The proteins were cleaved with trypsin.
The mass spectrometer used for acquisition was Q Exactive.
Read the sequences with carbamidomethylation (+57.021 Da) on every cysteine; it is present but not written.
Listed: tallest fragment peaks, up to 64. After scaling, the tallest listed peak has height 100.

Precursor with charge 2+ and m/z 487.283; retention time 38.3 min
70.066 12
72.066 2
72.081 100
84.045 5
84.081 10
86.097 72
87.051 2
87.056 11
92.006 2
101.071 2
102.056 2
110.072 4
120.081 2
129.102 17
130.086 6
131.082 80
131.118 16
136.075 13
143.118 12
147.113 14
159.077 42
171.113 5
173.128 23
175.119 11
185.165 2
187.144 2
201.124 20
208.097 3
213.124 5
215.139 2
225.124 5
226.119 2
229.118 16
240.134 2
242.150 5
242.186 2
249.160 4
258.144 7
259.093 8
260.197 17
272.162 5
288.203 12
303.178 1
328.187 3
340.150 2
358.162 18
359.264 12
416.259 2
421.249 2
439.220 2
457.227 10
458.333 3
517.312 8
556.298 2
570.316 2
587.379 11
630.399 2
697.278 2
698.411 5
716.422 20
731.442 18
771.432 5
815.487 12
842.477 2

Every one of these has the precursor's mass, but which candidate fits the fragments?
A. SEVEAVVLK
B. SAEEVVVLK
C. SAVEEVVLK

C. Count the b and y ions that match: 4 for A, 6 for B and 9 for C.

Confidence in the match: 99%
Fragment ions: {"y1": 147.113, "y2": 260.197, "y3": 359.264, "y4": 458.333, "y5": 587.379, "y6": 716.422, "y7": 815.487, "b2": 159.077, "b3": 258.144, "y1-H2O": 129.102, "y1-NH3": 130.086, "y2-H2O": 242.186, "y6-H2O": 698.411, "b3-H2O": 240.134, "a2": 131.082, "int AV-CO": 143.118, "int AV": 171.113, "int VE-CO": 201.124, "int VE": 229.118, "int EE": 259.093, "int EVV": 328.187, "int VEE-H2O": 340.150, "int VEE": 358.162, "int VEEV": 457.227, "imm. V": 72.081, "imm. E-H2O": 84.045, "imm. K-NH3": 84.081, "imm. L/I": 86.097, "imm. E": 102.056}